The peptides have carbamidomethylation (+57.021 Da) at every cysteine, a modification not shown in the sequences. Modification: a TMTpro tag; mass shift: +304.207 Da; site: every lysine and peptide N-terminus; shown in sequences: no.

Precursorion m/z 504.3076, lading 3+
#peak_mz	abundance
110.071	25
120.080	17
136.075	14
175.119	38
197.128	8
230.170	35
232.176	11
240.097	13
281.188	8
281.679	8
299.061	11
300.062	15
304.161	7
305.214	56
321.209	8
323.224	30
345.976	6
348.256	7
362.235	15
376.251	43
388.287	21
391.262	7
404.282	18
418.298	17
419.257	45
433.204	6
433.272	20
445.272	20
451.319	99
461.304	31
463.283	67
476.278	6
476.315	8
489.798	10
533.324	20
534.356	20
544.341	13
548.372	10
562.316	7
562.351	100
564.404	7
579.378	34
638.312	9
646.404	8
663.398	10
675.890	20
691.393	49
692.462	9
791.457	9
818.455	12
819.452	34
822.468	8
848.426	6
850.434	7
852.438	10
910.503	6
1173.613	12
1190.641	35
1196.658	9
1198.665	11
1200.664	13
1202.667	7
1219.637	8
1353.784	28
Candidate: ASVEQLQK
Certainty: 99%
PTMs: only the fixed ones
Elemental formula: C54[13C]14H117N13[15N]4O20
Backbone bonds with an ion: 7 of 7
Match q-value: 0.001
From protein: Peptide-N(4)-(N-acetyl-beta-glucosaminyl)asparagine amidase (Ngly1, Q9JI78)
Residues: 93-100
Observed mass: 1509.901 Da
Order not fixed by the main ion series: none
Explained peaks:
281.679  y2-NH3++
305.214  tag ion
348.256  a1+
376.251  b1+
445.272  b2-H2O+
451.319  y1+
463.283  b2+
534.356  a3+
544.341  b3-H2O+
562.351  b3+
579.378  y2+
663.398  a4+
691.393  b4+
692.462  y3+
791.457  a5+
819.452  b5+

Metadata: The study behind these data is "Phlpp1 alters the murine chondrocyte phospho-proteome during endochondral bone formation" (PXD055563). The biological material was derived from Mus musculus. Sample conditions: material: chondrocytes; extract: total protein (unenriched); fraction: 05. Proteolysis was carried out with trypsin. Analysis was carried out on Orbitrap Fusion Lumos.